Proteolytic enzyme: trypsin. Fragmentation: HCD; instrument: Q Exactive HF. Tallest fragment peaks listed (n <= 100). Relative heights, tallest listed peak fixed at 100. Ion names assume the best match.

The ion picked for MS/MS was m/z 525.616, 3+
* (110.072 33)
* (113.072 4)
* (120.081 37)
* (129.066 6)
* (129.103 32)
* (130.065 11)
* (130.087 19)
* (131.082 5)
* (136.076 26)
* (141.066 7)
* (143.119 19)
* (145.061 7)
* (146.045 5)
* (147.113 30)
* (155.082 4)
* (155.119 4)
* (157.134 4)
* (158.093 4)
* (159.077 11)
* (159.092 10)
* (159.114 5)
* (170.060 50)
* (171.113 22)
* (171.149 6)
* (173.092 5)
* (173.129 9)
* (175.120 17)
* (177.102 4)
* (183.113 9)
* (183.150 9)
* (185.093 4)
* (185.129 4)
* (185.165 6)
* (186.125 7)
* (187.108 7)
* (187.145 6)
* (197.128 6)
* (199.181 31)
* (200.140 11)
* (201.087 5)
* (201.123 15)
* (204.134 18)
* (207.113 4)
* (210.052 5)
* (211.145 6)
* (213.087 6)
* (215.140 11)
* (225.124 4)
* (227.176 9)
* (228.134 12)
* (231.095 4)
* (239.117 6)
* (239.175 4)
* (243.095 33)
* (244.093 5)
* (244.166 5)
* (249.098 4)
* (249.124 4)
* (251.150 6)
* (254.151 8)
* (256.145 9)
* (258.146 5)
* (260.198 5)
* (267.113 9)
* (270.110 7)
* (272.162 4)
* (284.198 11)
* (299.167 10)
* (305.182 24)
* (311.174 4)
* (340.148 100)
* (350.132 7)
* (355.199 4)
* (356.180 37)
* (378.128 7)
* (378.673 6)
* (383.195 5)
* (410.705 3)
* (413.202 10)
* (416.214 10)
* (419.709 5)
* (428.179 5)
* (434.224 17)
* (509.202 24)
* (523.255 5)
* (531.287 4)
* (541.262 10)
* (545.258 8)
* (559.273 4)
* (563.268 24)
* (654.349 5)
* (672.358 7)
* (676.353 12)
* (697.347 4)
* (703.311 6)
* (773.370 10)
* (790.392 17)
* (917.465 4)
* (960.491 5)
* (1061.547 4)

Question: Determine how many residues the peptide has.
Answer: It contains 15 residues.

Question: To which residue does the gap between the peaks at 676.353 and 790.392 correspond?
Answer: They sit 114.039 apart, and that matches asparagine (N) (residue mass 114.043).

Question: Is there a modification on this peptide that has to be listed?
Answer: No, none to report.

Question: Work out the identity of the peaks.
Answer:
m/z 147.113: y1 +K
m/z 204.134: y2 +G
m/z 305.182: y3 +T
m/z 434.224: y4 +E
m/z 563.268: y5 +E
m/z 676.353: y6 +L
m/z 790.392: y7 +N
m/z 960.491: y9 +GI
m/z 1061.547: y10 +T
m/z 227.176: b2 +IL
m/z 284.198: b3 +G
m/z 672.358: b7
m/z 129.103: y1-H2O
m/z 130.087: y1-NH3
m/z 186.125: y2-H2O
m/z 187.108: y2-NH3
m/z 416.214: y4-H2O
m/z 545.258: y5-H2O
m/z 773.370: y7-NH3
m/z 654.349: b7-H2O
m/z 199.181: a2
m/z 254.151: int LGT-H2O
m/z 272.162: int LGT

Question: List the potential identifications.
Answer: {"ILGTETGINLEETGK": "99%"}

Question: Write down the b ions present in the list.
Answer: b2, b3 and b7.

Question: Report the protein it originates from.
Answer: ATP synthase subunit alpha, mitochondrial (atp-1, Q9XXK1, Caenorhabditis elegans), residues 44 to 58.

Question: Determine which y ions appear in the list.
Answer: y1, y2, y3, y4, y5, y6, y7, y9 and y10.